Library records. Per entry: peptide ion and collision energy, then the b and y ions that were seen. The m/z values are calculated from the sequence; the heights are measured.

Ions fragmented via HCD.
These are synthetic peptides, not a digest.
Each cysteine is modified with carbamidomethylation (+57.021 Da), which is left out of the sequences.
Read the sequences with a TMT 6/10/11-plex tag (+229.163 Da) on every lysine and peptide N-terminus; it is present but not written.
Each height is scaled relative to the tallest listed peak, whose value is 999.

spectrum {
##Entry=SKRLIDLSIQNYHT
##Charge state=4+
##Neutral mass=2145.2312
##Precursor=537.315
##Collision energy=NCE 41
120.066,30 "y1"; 257.124,270 "y2"; 277.525,70 "b3^3"; 315.220,20 "b4^3"; 337.734,20 "b2^2"; 352.915,20 "b5^3"; 391.257,969 "b6^3"; 415.784,40 "b3^2";
420.188,40 "y3"; 428.952,60 "b7^3"; 457.962,470 "b8^3"; 472.326,10 "b4^2"; 495.657,260 "b9^3"; 528.868,50 "b5^2"; 534.231,20 "y4"; 538.343,480 "b10^3";
576.357,210 "b11^3"; 586.382,539 "b6^2"; 630.712,20 "b12^3"; 642.924,170 "b7^2"; 662.289,30 "y5"; 686.440,999 "b8^2"; 742.982,380 "b9^2"; 807.011,340 "b10^2";
864.033,310 "b11^2"
}

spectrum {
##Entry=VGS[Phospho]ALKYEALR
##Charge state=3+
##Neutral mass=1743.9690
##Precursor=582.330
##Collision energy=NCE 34
175.119,999 "y1"; 288.203,100 "y2"; 329.239,260 "b1"; 359.240,470 "y3"; 386.260,110 "b2"; 488.283,90 "y4"; 504.806,140 "y6^2"; 547.822,100 "b6^2";
561.348,180 "y7^2"; 596.866,340 "y8^2"; 629.354,50 "b7^2"; 651.346,140 "y5"; 693.875,120 "b8^2"; 729.394,120 "b9^2"
}

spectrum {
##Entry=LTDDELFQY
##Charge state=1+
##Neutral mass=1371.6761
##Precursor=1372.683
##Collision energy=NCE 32
343.254,190 "b1"; 444.302,100 "b2"; 559.329,380 "b3"; 674.356,769 "b4"; 803.398,999 "b5"; 916.482,789 "b6"; 1063.551,500 "b7"; 1191.609,260 "b8"
}

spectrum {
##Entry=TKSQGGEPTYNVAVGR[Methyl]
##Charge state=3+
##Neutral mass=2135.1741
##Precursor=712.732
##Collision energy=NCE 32
189.135,120 "y1"; 246.156,60 "y2"; 331.218,30 "b1"; 344.742,50 "b2^2"; 388.258,40 "b3^2"; 416.262,110 "y4"; 452.287,170 "b4^2"; 480.798,70 "b5^2";
495.772,180 "y9^2"; 509.308,100 "b6^2"; 515.330,60 "y5"; 573.830,939 "b7^2"; 622.356,100 "b8^2"; 629.373,120 "y6"; 672.880,180 "b9^2"; 754.411,90 "b10^2";
792.436,100 "y7"; 811.433,170 "b11^2"; 860.967,70 "b12^2"; 893.484,50 "y8"; 896.486,90 "b13^2"; 946.020,30 "b14^2"; 974.531,40 "b15^2"; 990.537,999 "y9";
1146.652,110 "b7"; 1233.622,60 "y12"
}

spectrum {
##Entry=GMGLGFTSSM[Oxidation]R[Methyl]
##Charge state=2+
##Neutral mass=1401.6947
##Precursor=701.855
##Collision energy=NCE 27
189.135,999 "y1"; 287.192,340 "b1"; 418.232,589 "b2"; 475.254,210 "b3"; 588.338,609 "b4"; 611.282,130 "y5"; 645.359,370 "b5"; 792.428,360 "b6";
815.372,320 "y7"; 893.475,390 "b7"; 980.507,160 "b8"; 985.477,260 "y9"; 1067.539,260 "b9"; 1214.575,310 "b10"
}

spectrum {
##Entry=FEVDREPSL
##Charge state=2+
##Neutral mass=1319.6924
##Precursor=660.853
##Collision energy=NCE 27
132.102,20 "y1"; 219.134,90 "y2"; 316.187,709 "y3"; 377.239,290 "b1"; 438.742,390 "b5^2"; 445.229,90 "y4"; 503.264,999 "b6^2"; 506.281,390 "b2";
551.790,90 "b7^2"; 595.306,290 "b8^2"; 601.330,809 "y5"; 716.357,90 "y6"; 720.377,779 "b4"; 815.426,190 "y7"; 876.478,60 "b5"; 944.468,130 "y8"
}

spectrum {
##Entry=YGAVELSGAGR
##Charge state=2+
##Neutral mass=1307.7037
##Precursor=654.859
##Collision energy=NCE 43
175.119,669 "y1"; 232.140,120 "y2"; 303.178,80 "y3"; 360.199,190 "y4"; 393.234,300 "b1"; 447.231,190 "y5"; 450.255,350 "b2"; 521.292,889 "b3";
560.315,470 "y6"; 620.361,579 "b4"; 689.358,190 "y7"; 749.403,999 "b5"; 788.426,120 "y8"; 859.463,90 "y9"; 862.487,170 "b6"; 916.485,410 "y10";
949.519,110 "b7"; 1006.541,100 "b8"
}

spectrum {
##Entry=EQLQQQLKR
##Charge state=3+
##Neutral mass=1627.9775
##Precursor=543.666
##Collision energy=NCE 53
175.119,579 "y1"; 359.213,789 "b1"; 387.263,10 "y4^2"; 487.271,999 "b2"; 532.377,20 "y2"; 571.864,10 "y7^2"; 600.355,240 "b3"; 645.461,10 "y3";
728.414,130 "b4"; 856.473,50 "b5"; 901.578,10 "y5"; 984.531,20 "b6"; 1029.637,10 "y6"; 1097.615,10 "b7"
}

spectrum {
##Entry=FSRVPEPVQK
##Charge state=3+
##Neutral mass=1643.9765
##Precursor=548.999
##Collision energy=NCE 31
310.690,166 "b3^2"; 350.731,166 "y4^2"; 376.276,166 "y1"; 473.271,999 "b6^2"; 504.334,333 "y2"; 700.456,666 "y4"
}

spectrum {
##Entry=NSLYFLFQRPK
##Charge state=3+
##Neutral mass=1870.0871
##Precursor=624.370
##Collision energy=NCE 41
237.168,70 "y2^2"; 315.218,40 "y3^2"; 344.213,180 "b1"; 376.276,200 "y1"; 379.248,30 "y4^2"; 431.245,270 "b2"; 452.782,40 "y5^2"; 473.328,999 "y2";
509.324,30 "y6^2"; 544.329,470 "b3"; 582.858,70 "y7^2"; 629.430,40 "y3"; 664.390,100 "y8^2"; 699.890,70 "b9^2"; 707.393,739 "b4"; 720.932,50 "y9^2";
748.417,20 "b10^2"; 764.448,110 "y10^2"; 854.461,579 "b5"; 904.557,150 "y5"; 967.545,270 "b6"; 1017.641,140 "y6"; 1114.613,70 "b7"; 1164.709,190 "y7";
1242.672,40 "b8"; 1327.772,150 "y8"; 1440.856,30 "y9"; 1527.889,30 "y10"
}

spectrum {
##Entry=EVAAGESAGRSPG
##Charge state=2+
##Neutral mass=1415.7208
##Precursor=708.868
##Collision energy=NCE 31
173.092,420 "y2"; 260.124,270 "y3"; 359.213,719 "b1"; 458.281,480 "b2"; 473.247,40 "y5"; 529.318,390 "b3"; 544.284,60 "y6"; 579.309,999 "b10^2";
600.355,310 "b4"; 622.825,679 "b11^2"; 631.316,450 "y7"; 657.377,140 "b5"; 671.352,110 "b12^2"; 760.358,50 "y8"; 786.419,380 "b6"; 817.380,300 "y9";
873.452,120 "b7"; 888.417,290 "y10"; 944.489,90 "b8"; 959.454,340 "y11"; 1001.510,80 "b9"; 1058.522,350 "y12"
}